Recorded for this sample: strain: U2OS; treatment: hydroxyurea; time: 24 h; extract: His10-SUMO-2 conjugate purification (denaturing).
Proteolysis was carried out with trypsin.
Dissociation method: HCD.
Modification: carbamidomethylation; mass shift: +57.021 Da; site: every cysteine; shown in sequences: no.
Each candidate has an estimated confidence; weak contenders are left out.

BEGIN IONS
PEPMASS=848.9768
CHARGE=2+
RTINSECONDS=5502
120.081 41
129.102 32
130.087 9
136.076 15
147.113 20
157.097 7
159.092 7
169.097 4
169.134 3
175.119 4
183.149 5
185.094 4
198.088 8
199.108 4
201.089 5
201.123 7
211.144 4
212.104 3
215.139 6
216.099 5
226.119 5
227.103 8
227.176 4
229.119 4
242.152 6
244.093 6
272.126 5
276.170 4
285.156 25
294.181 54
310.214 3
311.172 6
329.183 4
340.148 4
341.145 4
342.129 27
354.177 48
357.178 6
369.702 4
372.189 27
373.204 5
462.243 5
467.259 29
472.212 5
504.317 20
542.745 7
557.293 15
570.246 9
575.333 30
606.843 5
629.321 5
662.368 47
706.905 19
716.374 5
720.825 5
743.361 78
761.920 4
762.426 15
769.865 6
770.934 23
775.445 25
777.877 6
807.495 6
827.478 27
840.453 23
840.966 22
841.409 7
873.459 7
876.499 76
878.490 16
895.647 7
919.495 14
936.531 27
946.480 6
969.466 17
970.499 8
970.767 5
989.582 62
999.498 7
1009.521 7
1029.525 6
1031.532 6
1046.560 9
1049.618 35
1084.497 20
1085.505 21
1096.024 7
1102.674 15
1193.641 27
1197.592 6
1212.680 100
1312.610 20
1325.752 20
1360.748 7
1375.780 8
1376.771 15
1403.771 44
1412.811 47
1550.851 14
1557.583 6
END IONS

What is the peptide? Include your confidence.
[Carbamyl]-IQSIYLERFPIFK
Match probability: 0.99

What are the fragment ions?
- Imm-F, 120.081
- a(1), 129.102
- y(1)-NH3, 130.087
- Imm-Y, 136.076
- y(1), 147.113
- b(1), 157.097
- internal-PI-CO, 183.149
- internal-QS-H2O, 198.088
- internal-SI, 201.123
- internal-PI, 211.144
- internal-QS, 216.099
- y(2)-H2O, 276.170
- b(2), 285.156
- y(2), 294.181
- internal-QSI-H2O, 311.172
- internal-QSI, 329.183
- b(3)-H2O, 354.177
- b(3), 372.189
- b(4)-H2O, 467.259
- y(4), 504.317
- y(9)++, 606.843
- y(11)++, 706.905
- y(12)-H2O++, 761.920
- y(12)-NH3++, 762.426
- y(12)++, 770.934
- y(6), 807.495
- y(7), 936.531
- b(8), 1046.560
- y(8), 1049.618
- b(9), 1193.641
- y(9), 1212.680
- a(11), 1375.780
- b(11), 1403.771
- b(12), 1550.851